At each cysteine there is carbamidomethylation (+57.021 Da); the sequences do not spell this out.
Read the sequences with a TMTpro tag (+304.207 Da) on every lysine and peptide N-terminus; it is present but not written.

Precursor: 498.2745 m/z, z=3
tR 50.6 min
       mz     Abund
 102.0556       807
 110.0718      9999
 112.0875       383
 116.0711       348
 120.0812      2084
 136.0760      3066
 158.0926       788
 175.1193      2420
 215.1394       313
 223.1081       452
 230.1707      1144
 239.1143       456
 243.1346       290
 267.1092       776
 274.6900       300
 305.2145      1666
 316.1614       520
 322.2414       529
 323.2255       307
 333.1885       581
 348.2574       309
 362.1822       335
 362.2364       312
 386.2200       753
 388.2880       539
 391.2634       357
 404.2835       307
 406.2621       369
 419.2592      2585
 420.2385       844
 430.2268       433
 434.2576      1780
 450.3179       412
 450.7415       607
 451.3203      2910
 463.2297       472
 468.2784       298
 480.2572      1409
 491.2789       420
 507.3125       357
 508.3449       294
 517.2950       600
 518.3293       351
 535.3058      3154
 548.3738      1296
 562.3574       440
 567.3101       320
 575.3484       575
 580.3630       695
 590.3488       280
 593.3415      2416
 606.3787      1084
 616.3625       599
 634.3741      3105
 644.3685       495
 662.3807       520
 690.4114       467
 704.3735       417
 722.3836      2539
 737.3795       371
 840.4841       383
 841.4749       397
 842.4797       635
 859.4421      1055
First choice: ETVHELFGTR (99%)
Mods: only the fixed ones; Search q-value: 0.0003; Order not shown by the fragments: G8-T9
Ions assigned: 110.0718 = imm(H), 535.3058 = b2, 634.3741 = b3, 722.3836 = y6, 175.1193 = y1, 593.3415 = y5, 120.0812 = imm(F), 434.2576 = b1, 305.2145 = whole tag, 480.2572 = y4, 606.3787 = a3, 859.4421 = y7, 102.0556 = imm(E), 158.0926 = y1-NH3, 267.1092 = int(HE), 386.2200 = b4++, 450.7415 = b5++, 517.2950 = b2-H2O, 616.3625 = b3-H2O, 333.1885 = y3, 316.1614 = y3-NH3, 463.2297 = y4-NH3, 239.1143 = int(HE-CO), 430.2268 = y7++, 704.3735 = y6-H2O, 112.0875 = imm(R-NH3), 406.2621 = a1, 507.3125 = a2, 215.1394 = int(EL-CO), 243.1346 = int(EL)

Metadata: The specimen is from Arabidopsis thaliana. The study asks how autophagy contributes to acquired thermotolerance in Arabidopsis lacking the HSP70 co-chaperone FES1a. atg7 and atg7 fes1a seedlings were heat-acclimated, exposed to lethal heat stress and allowed to recover for 24 h, with unstressed seedlings as controls, in three biological replicates. Proteomes were compared by TMT quantitative proteomics. Sample conditions: material: seedlings; medium: MS solid medium. Digestion protease: trypsin. Instrument used: Q Exactive HF. Fragmentation used: HCD.